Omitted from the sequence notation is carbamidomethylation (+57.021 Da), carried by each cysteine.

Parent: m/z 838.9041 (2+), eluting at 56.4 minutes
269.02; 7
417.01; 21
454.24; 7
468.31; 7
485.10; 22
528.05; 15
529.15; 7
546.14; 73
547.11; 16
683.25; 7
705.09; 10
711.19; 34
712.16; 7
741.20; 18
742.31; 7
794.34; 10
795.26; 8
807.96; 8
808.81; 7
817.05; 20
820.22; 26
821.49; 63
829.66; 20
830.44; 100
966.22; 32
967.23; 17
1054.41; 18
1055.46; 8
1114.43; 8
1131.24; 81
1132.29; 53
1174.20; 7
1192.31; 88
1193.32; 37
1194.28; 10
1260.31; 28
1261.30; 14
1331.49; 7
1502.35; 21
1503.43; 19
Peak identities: y3 +IER 417.01 | y4 +E 546.14 | y8 966.22 | y10 +PE 1192.31 | b4 485.10 | b6 +PE 711.19 | b10 1131.24 | b11 +E 1260.31 | b13 +IE 1502.35 | y4-H2O 528.05 | y10-H2O 1174.20 | y11-NH3 1331.49 | b10-NH3 1114.43 | a6 683.25 | parent-H2O++ 829.66 | y4 13C 547.11 | b6 13C 712.16 | y8 13C 967.23 | b10 13C 1132.29 | y10 13C 1193.32 | b11 13C 1261.30 | b13 13C 1503.43
Plausible peptides:
1) NTLRPEMSSDEIER (0.90)
Mods: none
Molecular formula: C67H113N21O27S
Theoretical neutral mass: 1675.7835 Da
Precursor error: +6.0 ppm
Backbone bonds with an ion: 5 of 13
Measured neutral mass: 1675.794 Da

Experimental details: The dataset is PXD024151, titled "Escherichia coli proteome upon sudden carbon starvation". Sample from Escherichia coli. Proteolytic enzyme: trypsin. MS2 spectra: CID, acquired on LTQ Orbitrap Elite. Fragment tolerance: 0.5 m/z.